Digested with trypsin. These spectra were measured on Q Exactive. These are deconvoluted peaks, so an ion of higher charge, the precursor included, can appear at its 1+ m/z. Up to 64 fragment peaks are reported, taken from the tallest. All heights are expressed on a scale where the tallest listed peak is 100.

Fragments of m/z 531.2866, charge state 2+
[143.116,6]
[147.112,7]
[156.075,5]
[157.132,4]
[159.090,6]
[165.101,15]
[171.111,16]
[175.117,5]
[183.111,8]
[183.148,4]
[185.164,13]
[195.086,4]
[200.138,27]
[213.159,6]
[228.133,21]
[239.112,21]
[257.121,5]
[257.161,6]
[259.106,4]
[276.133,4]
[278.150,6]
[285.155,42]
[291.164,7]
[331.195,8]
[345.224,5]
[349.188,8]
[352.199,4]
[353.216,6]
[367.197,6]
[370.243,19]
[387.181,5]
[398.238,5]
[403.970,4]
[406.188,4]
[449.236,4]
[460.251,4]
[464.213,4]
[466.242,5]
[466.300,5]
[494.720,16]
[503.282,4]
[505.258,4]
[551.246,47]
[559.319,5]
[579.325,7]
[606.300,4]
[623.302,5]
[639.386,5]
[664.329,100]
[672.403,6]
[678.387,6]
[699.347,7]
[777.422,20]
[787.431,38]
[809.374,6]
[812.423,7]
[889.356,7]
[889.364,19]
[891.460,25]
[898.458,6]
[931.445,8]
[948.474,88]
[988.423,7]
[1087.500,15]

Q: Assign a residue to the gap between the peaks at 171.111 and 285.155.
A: The two peaks differ by 114.044; this matches asparagine (N), residue mass 114.043.

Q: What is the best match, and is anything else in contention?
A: IGNIISDAMK
Estimated confidence: confident, 99%

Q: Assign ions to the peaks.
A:
ion	m/z
a2	143.116
y1	147.112
b2	171.111
int(NI-CO)	200.138
int(NI)	228.133
a3	257.161
y2	278.150
b3	285.155
y3	349.188
a4	370.243
b4	398.238
y4	464.213
y5	551.246
y6	664.329
y7	777.422
y8	891.460
y9-NH3	931.445
y9	948.474

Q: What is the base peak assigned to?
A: The signal at m/z 664.329 corresponds to y6, namely the last 6 residues (ISDAMK), charge 1+.

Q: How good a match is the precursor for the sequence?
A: Calculated m/z 531.2866 implies an error of 0.0 ppm.

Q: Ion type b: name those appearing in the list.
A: b2, b3 and b4.